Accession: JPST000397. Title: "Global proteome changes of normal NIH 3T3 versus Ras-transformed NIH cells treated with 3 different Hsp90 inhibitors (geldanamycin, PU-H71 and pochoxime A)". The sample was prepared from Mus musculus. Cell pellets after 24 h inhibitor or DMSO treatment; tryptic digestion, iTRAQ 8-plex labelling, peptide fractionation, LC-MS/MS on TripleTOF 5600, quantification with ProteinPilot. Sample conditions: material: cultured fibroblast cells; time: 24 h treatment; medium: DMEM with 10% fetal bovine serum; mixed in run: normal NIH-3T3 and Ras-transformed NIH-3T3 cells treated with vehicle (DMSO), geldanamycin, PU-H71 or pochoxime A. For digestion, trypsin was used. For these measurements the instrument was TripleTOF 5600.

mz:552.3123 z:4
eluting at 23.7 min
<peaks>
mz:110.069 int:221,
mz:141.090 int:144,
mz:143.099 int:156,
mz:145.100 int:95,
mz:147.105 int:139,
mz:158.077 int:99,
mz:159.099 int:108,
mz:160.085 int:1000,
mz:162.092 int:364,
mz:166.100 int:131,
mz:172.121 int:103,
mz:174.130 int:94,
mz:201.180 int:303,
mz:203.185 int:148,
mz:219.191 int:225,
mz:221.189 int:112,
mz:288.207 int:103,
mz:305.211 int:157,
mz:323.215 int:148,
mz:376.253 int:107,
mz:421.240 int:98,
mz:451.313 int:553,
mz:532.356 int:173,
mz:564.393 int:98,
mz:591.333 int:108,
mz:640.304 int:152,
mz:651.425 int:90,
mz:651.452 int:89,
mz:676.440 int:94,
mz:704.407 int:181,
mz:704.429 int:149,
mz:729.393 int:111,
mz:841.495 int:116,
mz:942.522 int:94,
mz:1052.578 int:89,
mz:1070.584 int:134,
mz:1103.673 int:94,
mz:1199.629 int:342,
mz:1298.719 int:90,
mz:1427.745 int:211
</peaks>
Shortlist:
#1 (itraq8)-ATGGLHTQEVEQSLK(itraq8), 0.99
Calculated mass: 2205.2215 Da
Bonds covered: 12 of 14
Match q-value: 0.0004
Protein: Supervillin (Svil, Q8K4L3)
Position in protein: 1112-1126
Measured neutral mass: 2205.220 Da
Explained peaks: {"110.07": "imm(H)", "305.21": "whole tag", "376.25": "b(1)", "421.24": "b(6)++", "451.31": "y(1)", "564.39": "y(2)", "591.33": "b(4)", "651.43": "y(3)", "704.43": "b(5)", "841.50": "b(6)", "942.52": "b(7)", "1052.58": "b(8)-H2O", "1070.58": "b(8)", "1199.63": "b(9)", "1298.72": "b(10)", "1427.75": "b(11)"}